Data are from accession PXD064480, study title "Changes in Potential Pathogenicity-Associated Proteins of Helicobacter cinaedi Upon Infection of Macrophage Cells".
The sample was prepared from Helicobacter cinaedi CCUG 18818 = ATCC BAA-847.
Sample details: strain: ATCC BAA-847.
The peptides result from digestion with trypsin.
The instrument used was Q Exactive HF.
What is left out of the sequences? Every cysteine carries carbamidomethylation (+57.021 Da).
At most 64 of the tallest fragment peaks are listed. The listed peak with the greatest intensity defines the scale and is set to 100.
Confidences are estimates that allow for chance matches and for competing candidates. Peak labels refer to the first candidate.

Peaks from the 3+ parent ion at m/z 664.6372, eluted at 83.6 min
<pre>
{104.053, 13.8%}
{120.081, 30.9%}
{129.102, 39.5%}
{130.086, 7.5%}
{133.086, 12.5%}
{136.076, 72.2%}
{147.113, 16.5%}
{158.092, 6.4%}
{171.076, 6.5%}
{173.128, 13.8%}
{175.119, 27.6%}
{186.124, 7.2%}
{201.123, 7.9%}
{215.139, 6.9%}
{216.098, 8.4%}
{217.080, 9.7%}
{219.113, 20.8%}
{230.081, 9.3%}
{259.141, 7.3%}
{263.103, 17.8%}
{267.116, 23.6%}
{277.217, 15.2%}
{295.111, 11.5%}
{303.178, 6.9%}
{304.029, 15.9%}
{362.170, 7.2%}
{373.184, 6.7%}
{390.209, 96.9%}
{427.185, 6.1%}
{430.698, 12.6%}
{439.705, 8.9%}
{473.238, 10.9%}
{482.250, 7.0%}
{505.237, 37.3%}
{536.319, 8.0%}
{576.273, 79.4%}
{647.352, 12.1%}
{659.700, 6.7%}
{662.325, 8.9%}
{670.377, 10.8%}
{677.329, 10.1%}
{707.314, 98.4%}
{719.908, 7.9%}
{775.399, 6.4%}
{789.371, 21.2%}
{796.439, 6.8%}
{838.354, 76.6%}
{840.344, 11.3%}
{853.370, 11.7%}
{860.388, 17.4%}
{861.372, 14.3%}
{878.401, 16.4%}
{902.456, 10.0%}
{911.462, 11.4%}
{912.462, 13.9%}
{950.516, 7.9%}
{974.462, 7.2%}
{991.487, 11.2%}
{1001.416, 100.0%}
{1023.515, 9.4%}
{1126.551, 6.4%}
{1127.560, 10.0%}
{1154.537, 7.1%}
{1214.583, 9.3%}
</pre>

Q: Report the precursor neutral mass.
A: (m/z − 1.00728) × 3 = 1990.890 Da.

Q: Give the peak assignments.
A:
y1 +R: 175.12
y3 +GA: 303.18
y4 +S: 390.21
y5 +D: 505.24
y6 +A: 576.27
y7 +M: 707.31
y8 +M: 838.35
y9 +Y: 1001.42
b2 +TD: 217.08
b4 +KQ: 473.24
b6 +GF: 677.33
b8 +NS: 878.40
b8(2+): 439.71
b9 +I: 991.49
b10 +Y: 1154.54
y1-17: 158.09
y4-17: 373.18
b8-18: 860.39
b8-17: 861.37
b8-18(2+): 430.70
b9-17: 974.46
a10: 1126.55
internal-SI-28: 173.13
internal-SI: 201.12
internal-SGA: 216.10
internal-YM-28: 267.12
internal-YM: 295.11
imm. M: 104.05
imm. F: 120.08
imm. Y: 136.08

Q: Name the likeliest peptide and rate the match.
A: TDKQGFNSIYMMADSGAR [high, 99%]

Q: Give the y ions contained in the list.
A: y1, y3, y4, y5, y6, y7, y8 and y9.

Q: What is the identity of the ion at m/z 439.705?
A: The ion b8(2+) accounts for m/z 439.705: the first 8 residues (TDKQGFNS), charge 2+.